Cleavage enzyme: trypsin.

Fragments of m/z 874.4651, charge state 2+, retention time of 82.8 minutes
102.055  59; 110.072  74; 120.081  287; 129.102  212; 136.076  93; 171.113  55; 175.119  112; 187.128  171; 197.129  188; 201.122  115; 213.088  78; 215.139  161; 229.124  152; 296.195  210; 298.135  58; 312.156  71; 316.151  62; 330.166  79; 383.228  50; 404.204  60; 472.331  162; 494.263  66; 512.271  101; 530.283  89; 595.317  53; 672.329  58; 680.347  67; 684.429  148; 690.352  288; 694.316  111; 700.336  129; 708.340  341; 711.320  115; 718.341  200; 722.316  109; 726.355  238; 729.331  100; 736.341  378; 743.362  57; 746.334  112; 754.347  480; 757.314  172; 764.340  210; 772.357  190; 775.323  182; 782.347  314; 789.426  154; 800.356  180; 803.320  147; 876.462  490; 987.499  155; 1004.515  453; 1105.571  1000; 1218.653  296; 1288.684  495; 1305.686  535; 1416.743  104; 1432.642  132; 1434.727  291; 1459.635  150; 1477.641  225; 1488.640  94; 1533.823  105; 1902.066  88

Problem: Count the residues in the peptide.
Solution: Residue count: 16.

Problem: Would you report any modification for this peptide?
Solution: No, none to report.

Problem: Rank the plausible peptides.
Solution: ITVESLTQSVCDLALR
Confidence: 0.99
Lower-ranked matches: none in contention

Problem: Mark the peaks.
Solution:
m/z 1105.571: y_10
m/z 1305.686: y_12
m/z 876.462: y_8
m/z 1004.515: y_9
m/z 1218.653: y_11
m/z 1434.727: y_13
m/z 690.352: y_6
m/z 296.195: b_3-H2O
m/z 197.129: b_2-H2O
m/z 472.331: y_4
m/z 215.139: b_2
m/z 987.499: y_9-NH3
m/z 789.426: y_7
m/z 201.122: internal TV
m/z 175.119: y_1
m/z 512.271: b_5-H2O
m/z 530.283: b_5
m/z 330.166: internal TVE
m/z 312.156: internal TVE-H2O
m/z 316.151: internal VES
m/z 102.055: immonium E

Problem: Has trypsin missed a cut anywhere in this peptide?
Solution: Missed cleavages: none.

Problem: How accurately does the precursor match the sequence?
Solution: Calculation gives m/z 874.4666, hence an error of -1.7 ppm.